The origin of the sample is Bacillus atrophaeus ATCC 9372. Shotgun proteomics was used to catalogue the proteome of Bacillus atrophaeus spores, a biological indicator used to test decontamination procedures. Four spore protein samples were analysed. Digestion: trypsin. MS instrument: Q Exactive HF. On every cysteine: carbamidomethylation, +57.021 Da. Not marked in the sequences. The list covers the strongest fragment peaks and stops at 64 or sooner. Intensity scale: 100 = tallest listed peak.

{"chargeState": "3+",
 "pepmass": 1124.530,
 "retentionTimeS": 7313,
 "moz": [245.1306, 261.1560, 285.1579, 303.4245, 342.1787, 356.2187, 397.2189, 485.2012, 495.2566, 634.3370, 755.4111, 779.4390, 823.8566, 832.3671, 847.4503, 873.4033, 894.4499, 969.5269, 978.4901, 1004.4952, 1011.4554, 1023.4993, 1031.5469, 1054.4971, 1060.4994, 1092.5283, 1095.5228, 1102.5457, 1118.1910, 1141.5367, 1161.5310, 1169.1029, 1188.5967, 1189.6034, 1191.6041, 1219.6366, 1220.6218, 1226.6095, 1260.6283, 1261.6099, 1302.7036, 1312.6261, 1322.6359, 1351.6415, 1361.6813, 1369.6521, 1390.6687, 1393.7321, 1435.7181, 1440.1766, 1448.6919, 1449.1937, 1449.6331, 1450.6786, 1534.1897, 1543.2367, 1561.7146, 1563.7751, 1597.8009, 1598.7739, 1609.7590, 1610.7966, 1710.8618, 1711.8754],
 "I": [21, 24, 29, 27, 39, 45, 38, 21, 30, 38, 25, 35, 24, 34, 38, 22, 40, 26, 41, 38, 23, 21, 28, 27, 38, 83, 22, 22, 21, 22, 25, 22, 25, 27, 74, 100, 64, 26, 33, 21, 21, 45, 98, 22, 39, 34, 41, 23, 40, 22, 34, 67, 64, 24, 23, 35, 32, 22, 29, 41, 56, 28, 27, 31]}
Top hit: TNTADPTFMHSFQNAVSSIMVNMNVSLDTAK [90%]
PTMs: none
Formula: C143H227N39O49S3
Stretches of unproven order: T1-A15, V16-S18, N24-V25, S26-K31
Fragment annotation:
* 485.2012 = b5-H2O
* 634.3370 = y6
* 823.8566 = b15-NH3++
* 832.3671 = b15++
* 847.4503 = y8
* 978.4901 = y9
* 1092.5283 = y10
* 1191.6041 = y11
* 1322.6359 = y12
* 1435.7181 = y13